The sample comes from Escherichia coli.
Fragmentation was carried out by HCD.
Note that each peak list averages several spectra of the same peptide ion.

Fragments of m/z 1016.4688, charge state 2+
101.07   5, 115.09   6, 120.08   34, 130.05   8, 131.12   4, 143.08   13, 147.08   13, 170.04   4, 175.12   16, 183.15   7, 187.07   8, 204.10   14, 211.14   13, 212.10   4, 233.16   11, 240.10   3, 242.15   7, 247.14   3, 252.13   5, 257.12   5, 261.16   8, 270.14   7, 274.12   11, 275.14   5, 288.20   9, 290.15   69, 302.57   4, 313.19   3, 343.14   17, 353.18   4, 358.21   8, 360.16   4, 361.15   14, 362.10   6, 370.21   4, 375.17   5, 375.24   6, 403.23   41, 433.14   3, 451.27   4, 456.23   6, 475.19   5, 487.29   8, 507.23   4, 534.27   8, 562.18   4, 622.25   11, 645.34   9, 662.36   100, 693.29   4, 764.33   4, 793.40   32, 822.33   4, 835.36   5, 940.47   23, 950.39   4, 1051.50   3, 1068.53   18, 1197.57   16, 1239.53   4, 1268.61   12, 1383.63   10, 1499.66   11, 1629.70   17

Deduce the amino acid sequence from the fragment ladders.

The precursor at m/z 1016.4688, charge 2+, has a neutral mass of 2030.923 Da.

Series: y; read from: C-terminus; start: water plus a proton (19.018):
y1 175.12: +156.10 = R
y2 288.20: +113.08 = L/I
y3 451.27: +163.07 = Y
y5 662.36: +211.09 = a gap, perhaps N + P
y6 793.40: +131.04 = M
y7 940.47: +147.07 = F
y8 1068.53: +128.06 = Q
y9 1197.57: +129.04 = E
y10 1268.61: +71.04 = A
y11 1383.63: +115.02 = D
y13 1629.70: +246.07 = a gap, perhaps D + M
MH+ exceeds the last y ion by 402.23, corresponding to an unassigned stretch

The b ions, taken from the N-terminus, build up from a proton (1.007):
b? 143.08: +142.07 = perhaps A + A
b? 290.15: +147.07 = F
b? 403.23: +113.08 = L/I
b? 534.27: +131.04 = M
b? 764.33: +230.06 = perhaps D + D
b? 835.36: +71.03 = A
b? 1239.53: +404.17 = an unassigned stretch

From b 534.27, y 1383.63 and the neutral mass: 115.04 = D

From these steps alone: <gap 142.07>FLMDDAEQFM<gap 211.09>YLR. Each L may be isoleucine.

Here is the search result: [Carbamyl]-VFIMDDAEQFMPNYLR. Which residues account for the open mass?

142.07 = [Carbamyl]-V (calculated 142.074)
211.09 = PN (calculated 211.096)
The peptide's calculated mass is 2030.923 Da.

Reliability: 99%
Marked peaks: 175.12 [y1 +R], 288.20 [y2 +L], 451.27 [y3 +Y], 662.36 [y5 +PN], 793.40 [y6 +M], 940.47 [y7 +F], 1068.53 [y8 +Q], 1197.57 [y9 +E], 1268.61 [y10 +A], 1383.63 [y11 +D], 1629.70 [y13 +MD], 143.08 [b1 +[Carbamyl]-V], 290.15 [b2 +F], 403.23 [b3 +I], 534.27 [b4 +M], 764.33 [b6 +DD], 835.36 [b7 +A], 1239.53 [b10 +EQF], 645.34 [y5-NH3], 1051.50 [y8-NH3], 115.09 [a1], 375.24 [a3], 187.07 [int. DA], 212.10 [int. PN], 233.16 [int. FI-CO], 261.16 [int. FI], 343.14 [int. MPN], 360.16 [int. IMD], 362.10 [int. MDD], 375.17 [int. PNY], 433.14 [int. MDDA], 475.19 [int. IMDD], 507.23 [int. FIMD], 101.07 [imm. Q], 120.08 [imm. F]